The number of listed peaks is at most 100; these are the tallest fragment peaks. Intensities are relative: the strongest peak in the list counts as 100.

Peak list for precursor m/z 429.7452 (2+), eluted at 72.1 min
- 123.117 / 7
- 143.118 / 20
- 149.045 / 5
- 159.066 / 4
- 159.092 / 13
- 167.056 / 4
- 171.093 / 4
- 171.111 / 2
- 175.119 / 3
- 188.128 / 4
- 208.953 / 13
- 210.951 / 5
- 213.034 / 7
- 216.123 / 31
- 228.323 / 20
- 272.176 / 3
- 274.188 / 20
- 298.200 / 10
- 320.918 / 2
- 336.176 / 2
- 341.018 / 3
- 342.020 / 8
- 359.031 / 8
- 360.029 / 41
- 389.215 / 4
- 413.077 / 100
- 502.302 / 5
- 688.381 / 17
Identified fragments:
143.118,a2
159.092,immonium W
171.111,b2
175.119,y1
274.188,y2
336.176,y5-17^2
389.215,y3
502.302,y4
688.381,y5
Rank 1: GIWIDVR
Confidence in the match: almost certain, 99%
Modifications: none
Chemical formula: C40H63N11O10
Bond coverage: 5 of 6
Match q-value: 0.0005
From protein: Thiosulfate sulfurtransferase PspE (pspE, A0AAX2J6Q2)
Residues: 39-45
Species: Kingella kingae

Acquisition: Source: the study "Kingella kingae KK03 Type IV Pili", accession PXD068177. The sample was taken from Kingella kingae PYKK081. Experimental condition: strain: KK03; genotype: wild type; material: purified type IV pili; medium: chocolate agar. The digestion used trypsin. Spectra were acquired on Orbitrap Exploris 480.